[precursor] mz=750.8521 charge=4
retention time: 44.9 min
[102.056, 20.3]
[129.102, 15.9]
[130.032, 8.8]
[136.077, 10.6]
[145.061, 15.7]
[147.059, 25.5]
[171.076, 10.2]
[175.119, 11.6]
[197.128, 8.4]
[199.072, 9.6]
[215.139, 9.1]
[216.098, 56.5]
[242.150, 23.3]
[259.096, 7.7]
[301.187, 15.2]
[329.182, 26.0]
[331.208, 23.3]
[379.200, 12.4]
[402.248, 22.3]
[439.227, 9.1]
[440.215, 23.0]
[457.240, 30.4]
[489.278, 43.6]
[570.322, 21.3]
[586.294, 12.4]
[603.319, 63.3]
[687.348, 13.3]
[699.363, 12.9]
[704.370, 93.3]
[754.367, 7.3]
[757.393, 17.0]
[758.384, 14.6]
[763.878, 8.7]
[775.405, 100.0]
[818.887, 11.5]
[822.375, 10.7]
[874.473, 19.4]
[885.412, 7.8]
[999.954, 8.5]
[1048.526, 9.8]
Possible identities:
- SGALQIESSEETDQGKYEC[+71.0371]VATNSAGVR: 0.85
Mods: propionamide on C19
Elemental formula: C122H198N36O50S
Error: +0.5 ppm
Backbone bonds with an ion: 16 of 27
Observed mass: 2999.379 Da
Order not fixed by the main ion series: S1-G2, S8-E10, E11-E18, G26-V27
Peaks accounted for: 175.119: y1; 331.208: y3; 402.248: y4; 489.278: y5; 603.319: y6; 704.370: y7; 775.405: y8; 874.473: y9; 1048.526: y10; 999.954: y18++; 145.061: b2; 216.098: b3; 329.182: b4; 457.240: b5; 570.322: b6; 699.363: b7; 586.294: y6-NH3; 687.348: y7-NH3; 757.393: y8-H2O; 758.384: y8-NH3; 379.200: y8-H2O++; 754.367: y14-H2O++; 818.887: y15-NH3++; 439.227: b5-H2O; 440.215: b5-NH3; 822.375: b16-NH3++; 301.187: a4; 242.150: int. LQ; 102.056: imm(E); 136.077: imm(Y)

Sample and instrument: The study covers Mus musculus and Rattus norvegicus. Recorded for this sample: genotype: T178B knockdown (shRNA); treatment: affinity purification with anti-PTPRS; method: Q Exactive HF-X, HCD top25. Enzymatic digestion was performed using trypsin.